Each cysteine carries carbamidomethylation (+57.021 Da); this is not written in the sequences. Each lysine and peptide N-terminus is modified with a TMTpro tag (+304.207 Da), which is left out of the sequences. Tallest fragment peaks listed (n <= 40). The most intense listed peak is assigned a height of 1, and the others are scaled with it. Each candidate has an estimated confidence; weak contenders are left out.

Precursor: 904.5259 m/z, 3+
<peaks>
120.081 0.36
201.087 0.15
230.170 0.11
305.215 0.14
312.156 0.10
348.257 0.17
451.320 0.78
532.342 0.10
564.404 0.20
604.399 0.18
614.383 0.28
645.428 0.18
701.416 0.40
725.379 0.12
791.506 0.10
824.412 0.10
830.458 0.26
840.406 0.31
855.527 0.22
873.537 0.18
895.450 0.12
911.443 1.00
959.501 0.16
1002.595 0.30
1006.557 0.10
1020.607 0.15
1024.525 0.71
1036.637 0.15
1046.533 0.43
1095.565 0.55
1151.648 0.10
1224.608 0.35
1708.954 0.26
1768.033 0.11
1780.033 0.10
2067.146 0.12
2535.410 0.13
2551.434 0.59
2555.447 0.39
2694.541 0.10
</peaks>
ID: NLISPDLGVVFLNVPENLK + a sodium ion in place of a proton (+21.982 Da) (site open)
Assignment confidence: 35%
Measured neutral mass: 2710.556 Da
Fragment assignments: 451.32 = y1; 564.40 = y2; 1768.03 = y13; 2067.15 = y16; 532.34 = b2; 645.43 = b3; 120.08 = immonium F; 305.22 = cleaved tag

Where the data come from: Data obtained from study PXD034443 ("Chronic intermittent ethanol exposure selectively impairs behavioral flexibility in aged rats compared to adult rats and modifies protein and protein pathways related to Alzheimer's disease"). The sample derives from Rattus norvegicus. The proteins underwent trypsin digestion. For these measurements the instrument was Q Exactive HF.